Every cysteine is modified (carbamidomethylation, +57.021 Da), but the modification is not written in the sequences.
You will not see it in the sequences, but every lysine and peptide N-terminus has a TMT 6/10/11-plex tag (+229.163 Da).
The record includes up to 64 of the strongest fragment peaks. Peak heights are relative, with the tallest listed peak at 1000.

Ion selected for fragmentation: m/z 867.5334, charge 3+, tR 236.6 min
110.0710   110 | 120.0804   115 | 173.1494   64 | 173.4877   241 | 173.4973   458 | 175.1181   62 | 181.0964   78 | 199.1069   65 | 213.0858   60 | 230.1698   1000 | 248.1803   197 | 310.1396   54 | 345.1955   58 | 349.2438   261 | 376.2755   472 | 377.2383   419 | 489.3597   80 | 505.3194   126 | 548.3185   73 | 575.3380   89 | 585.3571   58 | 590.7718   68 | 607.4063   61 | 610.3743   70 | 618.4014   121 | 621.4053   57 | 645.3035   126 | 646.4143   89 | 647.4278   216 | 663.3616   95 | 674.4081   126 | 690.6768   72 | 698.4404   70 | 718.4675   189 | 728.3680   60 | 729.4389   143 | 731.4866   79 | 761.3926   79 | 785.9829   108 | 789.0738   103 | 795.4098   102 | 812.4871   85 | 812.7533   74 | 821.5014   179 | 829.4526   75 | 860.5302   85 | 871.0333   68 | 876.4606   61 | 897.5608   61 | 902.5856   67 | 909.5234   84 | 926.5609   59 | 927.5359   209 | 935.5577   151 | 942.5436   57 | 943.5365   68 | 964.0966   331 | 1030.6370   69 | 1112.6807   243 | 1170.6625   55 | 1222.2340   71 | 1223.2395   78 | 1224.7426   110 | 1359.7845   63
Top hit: FPTVPIKSELAVEILEK (99%)
Elemental formula: C114[13C]12H209N22[15N]3O32 | Share of listed intensity explained: 54% | Bonds covered: 12 of 16 | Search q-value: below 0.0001
Peak annotations: 376.28: y1 | 505.32: y2 | 618.40: y3 | 731.49: y4 | 860.53: y5 | 1030.64: y7 | 1359.78: y10 | 964.10: y13^2 | 1112.68: y16^2 | 377.24: b1 | 575.34: b3 | 674.41: b4 | 621.41: b7^2 | 729.44: b9^2 | 785.98: b10^2 | 821.50: b11^2 | 871.03: b12^2 | 935.56: b13^2 | 349.24: a1 | 646.41: a4 | 181.10: PT-H2O internal | 199.11: PT internal | 897.56: PIKSEL internal | 120.08: F immonium | 230.17: cleaved tag
Probably co-isolated: NQILNLTTDNANILLQIDNAR [z=3] - 175.12: y1 | 585.36: b3 | 698.44: b4 | 812.49: b5 | 829.45: y7

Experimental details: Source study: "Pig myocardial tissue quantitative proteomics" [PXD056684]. Species: Sus scrofa domesticus. Recorded for this sample: strain: Large White; material: myocardial tissue. Digestion of the proteins employed trypsin. Mass spectrometer: Orbitrap Fusion. Fragmentation method: HCD.